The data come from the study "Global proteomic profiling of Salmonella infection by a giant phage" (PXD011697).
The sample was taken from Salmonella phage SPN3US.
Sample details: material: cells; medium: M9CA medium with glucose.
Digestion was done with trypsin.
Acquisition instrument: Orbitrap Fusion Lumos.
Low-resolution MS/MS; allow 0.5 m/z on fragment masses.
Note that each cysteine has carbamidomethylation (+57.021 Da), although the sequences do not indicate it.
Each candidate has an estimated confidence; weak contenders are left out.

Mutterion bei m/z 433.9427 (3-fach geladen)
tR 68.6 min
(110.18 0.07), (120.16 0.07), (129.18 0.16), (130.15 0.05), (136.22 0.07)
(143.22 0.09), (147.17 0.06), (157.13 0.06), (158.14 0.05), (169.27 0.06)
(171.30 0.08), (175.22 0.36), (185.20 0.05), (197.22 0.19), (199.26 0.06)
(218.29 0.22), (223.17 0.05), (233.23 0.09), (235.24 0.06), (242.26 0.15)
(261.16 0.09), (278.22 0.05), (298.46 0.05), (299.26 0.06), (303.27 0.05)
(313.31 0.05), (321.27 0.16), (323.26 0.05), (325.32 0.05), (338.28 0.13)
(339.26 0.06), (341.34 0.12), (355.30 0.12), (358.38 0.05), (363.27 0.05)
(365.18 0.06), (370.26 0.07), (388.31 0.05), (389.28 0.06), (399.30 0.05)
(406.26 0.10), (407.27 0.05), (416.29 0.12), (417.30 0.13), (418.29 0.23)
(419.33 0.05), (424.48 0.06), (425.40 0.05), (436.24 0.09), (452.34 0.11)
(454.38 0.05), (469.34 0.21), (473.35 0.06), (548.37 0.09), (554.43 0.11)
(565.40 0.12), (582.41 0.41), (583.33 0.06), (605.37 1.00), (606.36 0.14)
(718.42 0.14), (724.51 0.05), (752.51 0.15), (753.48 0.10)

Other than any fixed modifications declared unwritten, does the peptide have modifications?
No.

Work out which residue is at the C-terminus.
Arginine, i.e. R.

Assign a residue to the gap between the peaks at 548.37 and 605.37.
The separation is 57.00, consistent with glycine (G) at residue mass 57.02.

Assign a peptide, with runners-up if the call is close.
KVLQLLGLPYR
Match probability: 0.99

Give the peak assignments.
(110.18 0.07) n/a, (120.16 0.07) n/a, (129.18 0.16) n/a, (130.15 0.05) n/a, (136.22 0.07) immonium Y
(143.22 0.09) n/a, (147.17 0.06) n/a, (157.13 0.06) y1-H2O, (158.14 0.05) n/a, (169.27 0.06) n/a
(171.30 0.08) n/a, (175.22 0.36) y1, (185.20 0.05) n/a, (197.22 0.19) n/a, (199.26 0.06) n/a
(218.29 0.22) y3++, (223.17 0.05) n/a, (233.23 0.09) n/a, (235.24 0.06) n/a, (242.26 0.15) n/a
(261.16 0.09) n/a, (278.22 0.05) n/a, (298.46 0.05) n/a, (299.26 0.06) n/a, (303.27 0.05) y5++
(313.31 0.05) a3, (321.27 0.16) n/a, (323.26 0.05) b3-H2O, (325.32 0.05) n/a, (338.28 0.13) y2
(339.26 0.06) n/a, (341.34 0.12) b3, (355.30 0.12) n/a, (358.38 0.05) n/a, (363.27 0.05) n/a
(365.18 0.06) n/a, (370.26 0.07) n/a, (388.31 0.05) n/a, (389.28 0.06) n/a, (399.30 0.05) n/a
(406.26 0.10) n/a, (407.27 0.05) n/a, (416.29 0.12) y7++, (417.30 0.13) y3-H2O, (418.29 0.23) y3-NH3
(419.33 0.05) y3-NH3 isotope, (424.48 0.06) n/a, (425.40 0.05) n/a, (436.24 0.09) n/a, (452.34 0.11) b4-NH3
(454.38 0.05) n/a, (469.34 0.21) b4, (473.35 0.06) n/a, (548.37 0.09) y4, (554.43 0.11) b10-H2O++ or a5
(565.40 0.12) b5-NH3, (582.41 0.41) b5, (583.33 0.06) b5 isotope, (605.37 1.00) y5, (606.36 0.14) y5 isotope
(718.42 0.14) y6, (724.51 0.05) n/a, (752.51 0.15) b7, (753.48 0.10) n/a

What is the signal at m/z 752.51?
That peak, m/z 752.51, is b7: the first 7 residues (KVLQLLG), charge 1+.

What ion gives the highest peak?
m/z: 605.37 | Ion: y5 | Description: the last 5 residues (GLPYR), charge 1+

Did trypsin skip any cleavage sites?
The chain stayed uncut after K1, which makes 1.